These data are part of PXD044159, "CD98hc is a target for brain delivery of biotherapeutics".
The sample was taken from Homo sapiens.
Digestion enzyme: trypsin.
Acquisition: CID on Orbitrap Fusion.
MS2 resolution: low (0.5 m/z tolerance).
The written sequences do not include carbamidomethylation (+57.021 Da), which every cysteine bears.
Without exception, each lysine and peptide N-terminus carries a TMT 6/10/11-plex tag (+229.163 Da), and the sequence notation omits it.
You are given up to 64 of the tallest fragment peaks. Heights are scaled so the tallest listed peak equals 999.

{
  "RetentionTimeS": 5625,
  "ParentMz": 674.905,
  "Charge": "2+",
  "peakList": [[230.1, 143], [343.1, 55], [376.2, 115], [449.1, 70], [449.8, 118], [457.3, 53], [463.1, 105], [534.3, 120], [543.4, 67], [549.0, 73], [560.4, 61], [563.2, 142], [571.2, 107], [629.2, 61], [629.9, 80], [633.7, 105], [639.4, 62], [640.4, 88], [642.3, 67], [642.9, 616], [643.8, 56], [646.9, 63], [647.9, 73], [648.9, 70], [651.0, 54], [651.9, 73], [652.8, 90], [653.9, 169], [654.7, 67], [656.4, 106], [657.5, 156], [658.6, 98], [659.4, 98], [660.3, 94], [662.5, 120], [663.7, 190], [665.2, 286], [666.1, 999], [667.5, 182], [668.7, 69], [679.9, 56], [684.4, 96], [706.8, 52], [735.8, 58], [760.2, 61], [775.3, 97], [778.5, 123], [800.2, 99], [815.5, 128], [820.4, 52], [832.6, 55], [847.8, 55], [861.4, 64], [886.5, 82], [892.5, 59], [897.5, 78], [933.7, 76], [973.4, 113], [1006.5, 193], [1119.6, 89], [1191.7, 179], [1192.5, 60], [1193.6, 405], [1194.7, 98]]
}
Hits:
#1 LNNLMASK, 0.99
Modifications: only the fixed ones
Theoretical neutral mass: 1347.7950 Da
Backbone bonds with an ion: 7 of 7
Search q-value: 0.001
Measured neutral mass: 1347.795 Da
Fragment matches:
- y1, 376.2
- y2, 463.1
- y3, 534.3
- y4, 665.2
- y5, 778.5
- y6, 892.5
- y7, 1006.5
- b1, 343.1
- b2, 457.3
- b3, 571.2
- b4, 684.4
- b5, 815.5
- b6, 886.5
- b7, 973.4
- a3, 543.4
- prec-H2O(2+), 666.1